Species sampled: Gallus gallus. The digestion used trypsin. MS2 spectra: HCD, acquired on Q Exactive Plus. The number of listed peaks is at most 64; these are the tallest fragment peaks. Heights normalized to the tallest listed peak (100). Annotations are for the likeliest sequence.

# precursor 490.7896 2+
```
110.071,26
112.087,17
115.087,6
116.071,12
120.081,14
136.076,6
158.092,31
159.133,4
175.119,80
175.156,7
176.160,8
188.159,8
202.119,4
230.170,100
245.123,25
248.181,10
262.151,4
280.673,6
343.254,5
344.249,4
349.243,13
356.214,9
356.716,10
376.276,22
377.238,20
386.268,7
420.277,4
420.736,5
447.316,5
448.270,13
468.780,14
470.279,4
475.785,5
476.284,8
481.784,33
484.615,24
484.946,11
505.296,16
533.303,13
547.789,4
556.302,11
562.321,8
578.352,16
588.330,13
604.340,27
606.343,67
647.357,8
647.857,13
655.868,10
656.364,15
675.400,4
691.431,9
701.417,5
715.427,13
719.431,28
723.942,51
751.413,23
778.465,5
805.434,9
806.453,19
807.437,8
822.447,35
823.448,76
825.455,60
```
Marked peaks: 175.119 y1; 262.151 y2; 476.284 y4; 533.303 y5; 604.340 y6; 377.238 b1; 448.270 b2; 505.296 b3; 606.343 b4; 719.431 b5; 806.453 b6; 158.092 y1-NH3; 245.123 y2-NH3; 588.330 b4-H2O; 701.417 b5-H2O; 349.243 a1; 420.277 a2; 578.352 a4; 691.431 a5; 778.465 a6; 481.784 precursor-H2O^2+; 112.087 immonium R-NH3; 120.081 immonium F; 230.170 intact tag
Assignment: [TMT6plex]-FAGTLSR
ID confidence: firm
Other candidates: n/a
PTMs: a TMT 6/10/11-plex tag on the N-terminus | Molecular formula: C41[13C]4H74N11[15N]O12 | Precursor error: -0.7 ppm | Share of listed intensity explained: 50% | Protein: Ras-responsive element-binding protein 1 (RREB1, A0A8V0YDK8) | Location: 1413-1419 | Neutral mass: 979.565 Da | Residues the ladder does not order: none